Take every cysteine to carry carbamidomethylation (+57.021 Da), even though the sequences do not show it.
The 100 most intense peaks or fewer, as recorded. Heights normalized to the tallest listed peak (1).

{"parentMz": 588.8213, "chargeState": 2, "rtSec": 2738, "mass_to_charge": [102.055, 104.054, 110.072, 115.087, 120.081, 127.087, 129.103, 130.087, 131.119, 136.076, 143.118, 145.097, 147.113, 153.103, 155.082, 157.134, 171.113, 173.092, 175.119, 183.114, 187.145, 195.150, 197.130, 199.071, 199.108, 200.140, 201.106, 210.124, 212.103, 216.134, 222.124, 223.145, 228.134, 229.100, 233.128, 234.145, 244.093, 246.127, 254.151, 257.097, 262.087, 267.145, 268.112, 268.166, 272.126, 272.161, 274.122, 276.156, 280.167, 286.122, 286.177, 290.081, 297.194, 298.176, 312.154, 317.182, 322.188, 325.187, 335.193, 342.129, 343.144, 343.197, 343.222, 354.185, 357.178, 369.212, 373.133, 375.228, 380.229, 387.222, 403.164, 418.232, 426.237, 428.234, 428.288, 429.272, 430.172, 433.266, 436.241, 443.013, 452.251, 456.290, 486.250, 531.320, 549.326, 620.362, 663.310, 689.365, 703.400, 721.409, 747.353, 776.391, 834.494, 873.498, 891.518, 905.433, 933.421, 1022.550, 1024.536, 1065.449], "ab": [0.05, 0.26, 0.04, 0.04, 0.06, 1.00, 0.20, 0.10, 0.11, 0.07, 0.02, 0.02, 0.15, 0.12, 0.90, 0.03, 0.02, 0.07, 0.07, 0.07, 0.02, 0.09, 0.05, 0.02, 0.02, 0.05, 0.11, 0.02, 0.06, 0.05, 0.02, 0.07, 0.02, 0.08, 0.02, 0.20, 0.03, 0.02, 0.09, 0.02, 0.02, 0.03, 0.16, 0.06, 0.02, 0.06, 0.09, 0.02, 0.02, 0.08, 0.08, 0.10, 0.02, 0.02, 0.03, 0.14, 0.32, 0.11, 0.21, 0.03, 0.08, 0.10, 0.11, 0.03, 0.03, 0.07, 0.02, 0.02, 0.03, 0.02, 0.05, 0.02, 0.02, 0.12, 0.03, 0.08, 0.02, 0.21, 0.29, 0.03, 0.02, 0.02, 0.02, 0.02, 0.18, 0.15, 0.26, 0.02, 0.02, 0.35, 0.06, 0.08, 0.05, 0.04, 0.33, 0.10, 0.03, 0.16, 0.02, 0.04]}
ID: GPMGLTALTTSK (99%)
Formula: C50H89N13O17S | Calculated monoisotopic mass: 1175.6220 Da | Precursor error: +5.1 ppm | Explained intensity: 62% | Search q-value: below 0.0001 | From protein: Gamma-glutamyl phosphate reductase (proA, A0A0B7GY54)
Ion assignments:
imm(M) 104.054
a(2)+ 127.087
y(1)-H2O+ 129.103
y(1)-NH3+ 130.087
int GL-CO 143.118
int TA-CO 145.097
y(1)+ 147.113
b(2)+ 155.082
int GL 171.113
int TA 173.092
int PM-CO 201.106
y(2)-H2O+ 216.134
int PM 229.100
y(2)+ 234.145
int GLT-H2O 254.151
b(3)-H2O+ 268.112
int LTA-H2O 268.166
int GLT 272.161
b(3)+ 286.122
int LTA 286.177
y(3)-H2O+ 317.182
y(3)+ 335.193
b(4)+ 343.144
int GLTA 343.197
int TALT 387.222
y(4)-H2O+ 418.232
y(4)+ 436.241
y(5)-H2O+ 531.320
y(5)+ 549.326
y(6)+ 620.362
y(7)-H2O+ 703.400
y(7)+ 721.409
y(8)+ 834.494
y(9)-H2O+ 873.498
y(9)+ 891.518
y(10)+ 1022.550
Apparently also in the isolation window: ICEIPEDFR/2 at m/z 589.78, with y(1)+ 175.119, b(2)+ 274.122, y(2)+ 322.188, b(3)+ 403.164, y(5)+ 663.310, y(6)+ 776.391, y(7)+ 905.433

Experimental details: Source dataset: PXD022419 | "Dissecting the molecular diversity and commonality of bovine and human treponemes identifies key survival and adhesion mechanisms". Sample conditions: material: cell pellet. Cleavage enzyme: trypsin. Spectra from Q Exactive.